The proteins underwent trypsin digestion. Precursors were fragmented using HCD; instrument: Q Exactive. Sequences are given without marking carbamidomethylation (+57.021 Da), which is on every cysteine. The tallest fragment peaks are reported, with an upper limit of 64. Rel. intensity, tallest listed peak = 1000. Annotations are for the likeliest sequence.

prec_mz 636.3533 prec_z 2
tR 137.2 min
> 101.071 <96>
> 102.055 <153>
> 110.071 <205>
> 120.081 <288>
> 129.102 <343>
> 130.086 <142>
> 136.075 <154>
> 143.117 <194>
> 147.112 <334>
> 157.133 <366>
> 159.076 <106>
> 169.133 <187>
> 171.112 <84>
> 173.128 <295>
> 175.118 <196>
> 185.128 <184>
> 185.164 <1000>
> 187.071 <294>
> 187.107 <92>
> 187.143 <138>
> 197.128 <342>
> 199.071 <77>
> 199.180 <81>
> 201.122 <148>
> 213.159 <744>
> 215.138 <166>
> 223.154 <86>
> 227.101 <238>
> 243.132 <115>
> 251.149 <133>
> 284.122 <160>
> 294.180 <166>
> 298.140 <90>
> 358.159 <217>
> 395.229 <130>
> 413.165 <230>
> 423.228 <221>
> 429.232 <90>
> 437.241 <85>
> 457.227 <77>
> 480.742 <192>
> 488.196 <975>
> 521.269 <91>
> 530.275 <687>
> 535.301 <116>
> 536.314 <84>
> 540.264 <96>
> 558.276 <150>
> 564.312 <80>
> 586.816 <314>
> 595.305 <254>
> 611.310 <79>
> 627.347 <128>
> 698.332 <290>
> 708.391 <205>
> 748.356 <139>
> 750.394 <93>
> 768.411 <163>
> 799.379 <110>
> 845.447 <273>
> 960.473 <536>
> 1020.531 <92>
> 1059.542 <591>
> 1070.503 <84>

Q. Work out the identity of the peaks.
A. 147.112 [y1 +K] | 294.180 [y2 +F] | 395.229 [y3 +T] | 595.305 [y5 +AE] | 708.391 [y6 +L] | 845.447 [y7 +H] | 423.228 [y7²⁺] | 960.473 [y8 +D] | 480.742 [y8²⁺] | 1059.542 [y9 +V] | 530.275 [y9²⁺] | 586.816 [y10²⁺ +I] | 213.159 [b2 +VI] | 564.312 [b5 +VDH] | 129.102 [y1-H2O] | 130.086 [y1-NH3] | 521.269 [y9-H2O²⁺] | 185.164 [a2] | 536.314 [a5] | 627.347 [precursor-H2O²⁺] | 157.133 [int. LA-CO] | 185.128 [int. LA] | 223.154 [int. HL-CO] | 251.149 [int. HL] | 102.055 [imm. E] | 110.071 [imm. H] | 120.081 [imm. F]

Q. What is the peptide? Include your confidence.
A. VIVDHLAETFK (almost certain, 99%)

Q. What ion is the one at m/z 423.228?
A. m/z: 423.228 | Ion: y7²⁺ | Description: the last 7 residues (HLAETFK), charge 2+